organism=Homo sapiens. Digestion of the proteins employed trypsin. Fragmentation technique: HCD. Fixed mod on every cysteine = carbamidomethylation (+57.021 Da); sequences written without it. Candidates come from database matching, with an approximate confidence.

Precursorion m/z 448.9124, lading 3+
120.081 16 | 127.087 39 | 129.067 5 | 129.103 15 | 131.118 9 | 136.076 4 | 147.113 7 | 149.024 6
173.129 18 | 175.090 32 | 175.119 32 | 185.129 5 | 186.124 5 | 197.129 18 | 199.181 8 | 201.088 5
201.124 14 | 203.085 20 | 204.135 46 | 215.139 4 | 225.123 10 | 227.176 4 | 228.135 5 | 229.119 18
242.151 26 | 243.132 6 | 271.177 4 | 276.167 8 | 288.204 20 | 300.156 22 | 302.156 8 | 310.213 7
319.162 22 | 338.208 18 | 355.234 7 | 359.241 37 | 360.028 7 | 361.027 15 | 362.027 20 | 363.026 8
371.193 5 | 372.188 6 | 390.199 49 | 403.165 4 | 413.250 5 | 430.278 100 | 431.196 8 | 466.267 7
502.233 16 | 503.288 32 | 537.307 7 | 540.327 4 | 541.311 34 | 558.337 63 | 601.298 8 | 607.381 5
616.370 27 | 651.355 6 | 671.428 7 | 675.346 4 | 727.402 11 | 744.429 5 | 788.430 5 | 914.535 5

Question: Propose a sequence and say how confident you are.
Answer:
1) AMVEAVQLIADGK (near certain, 99%)

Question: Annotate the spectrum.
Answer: 390.199: y4, 204.135: y2, 503.288: y5, 175.090: a2, 616.370: y6, 319.162: y3, 300.156: internal VEA, 203.085: b2, 502.233: b5, 129.103: y1-H2O, 727.402: y7-NH3, 302.156: b3, 431.196: b4, 601.298: b6, 355.234: internal QLI, 147.113: y1, 372.188: y4-H2O, 744.429: y7, 413.250: y8-H2O^2+, 186.124: y2-H2O, 914.535: y9